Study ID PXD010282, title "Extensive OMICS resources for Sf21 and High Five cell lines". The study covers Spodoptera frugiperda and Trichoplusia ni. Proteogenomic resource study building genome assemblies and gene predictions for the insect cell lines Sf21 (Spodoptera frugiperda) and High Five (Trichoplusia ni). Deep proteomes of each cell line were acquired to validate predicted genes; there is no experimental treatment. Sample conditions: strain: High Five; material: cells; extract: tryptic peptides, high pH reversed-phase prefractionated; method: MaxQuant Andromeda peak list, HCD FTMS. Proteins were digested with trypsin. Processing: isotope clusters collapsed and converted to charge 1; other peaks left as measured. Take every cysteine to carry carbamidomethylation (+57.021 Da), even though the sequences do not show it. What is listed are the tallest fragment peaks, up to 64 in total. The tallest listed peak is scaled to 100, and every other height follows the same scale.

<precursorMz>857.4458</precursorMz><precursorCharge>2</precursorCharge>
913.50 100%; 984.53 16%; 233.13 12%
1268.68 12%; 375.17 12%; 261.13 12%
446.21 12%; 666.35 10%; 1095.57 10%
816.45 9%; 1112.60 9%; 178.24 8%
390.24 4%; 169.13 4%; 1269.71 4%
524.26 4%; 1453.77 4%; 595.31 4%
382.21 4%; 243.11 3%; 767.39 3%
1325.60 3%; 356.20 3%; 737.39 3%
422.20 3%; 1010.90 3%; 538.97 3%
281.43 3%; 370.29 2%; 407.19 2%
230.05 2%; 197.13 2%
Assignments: 913.50 = y9 | 233.13 = a2 | 1268.68 = y13 | 375.17 = b3 | 261.13 = b2 | 446.21 = b4 | 1095.57 = y11-NH3 | 816.45 = y8 | 1112.60 = y11 | 390.24 = y4 | 1453.77 = y15 | 595.31 = internal PPETVA | 382.21 = b4-CH4SO | 243.11 = internal NAG | 197.13 = b2-CH4SO
Likeliest peptide: M(ox)INAGVQAPPETVAATK
Chance of being right: 0.99
Mods: oxidation on M1; Explained intensity: 73%; Backbone bonds with an ion: 7 of 16; Organism: Trichoplusia ni; Precursor neutral mass: 1712.877 Da; Residues whose order the peaks leave open: M1-I2, G5-V6, Q7-A8, P10-V13, A14-K17